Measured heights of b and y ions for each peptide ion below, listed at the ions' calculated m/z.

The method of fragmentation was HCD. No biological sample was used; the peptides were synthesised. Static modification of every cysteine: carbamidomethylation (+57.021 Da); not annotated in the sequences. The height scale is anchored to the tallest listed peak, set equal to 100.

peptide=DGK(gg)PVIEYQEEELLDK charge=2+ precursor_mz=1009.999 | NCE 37
147.113	7	y1
173.056	1	b2
262.140	17	y2
375.224	12	y3
415.194	100	b3
488.308	13	y4
512.246	2	b4
611.315	4	b5
617.350	11	y5
724.399	2	b6
746.393	11	y6
853.441	1	b7
875.436	10	y7
1003.494	6	y8
1166.558	10	y9
1295.600	10	y10
1408.684	7	y11
1507.753	2	y12
1604.805	10	y13

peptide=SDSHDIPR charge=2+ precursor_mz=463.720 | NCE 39
175.119	59	y1
203.066	21	b2
272.172	50	y2
319.174	71	y5(2+)
362.690	18	y6(2+)
385.256	82	y3
420.204	5	y7(2+)
500.283	100	y4
542.184	6	b5
637.342	17	y5
724.374	16	y6

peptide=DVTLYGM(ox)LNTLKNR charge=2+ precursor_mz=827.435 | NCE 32
175.119	12	y1
215.103	53	b2
289.162	22	y2
316.150	100	b3
417.257	21	y3
429.234	21	b4
530.341	8	y4
531.790	12	y9(2+)
592.298	4	b5
613.322	28	y10(2+)
631.389	10	y5
669.864	10	y11(2+)
720.387	21	y12(2+)
745.432	28	y6
858.516	28	y7
1005.551	12	y8
1062.572	69	y9
1225.636	51	y10
1338.720	7	y11
1439.767	6	y12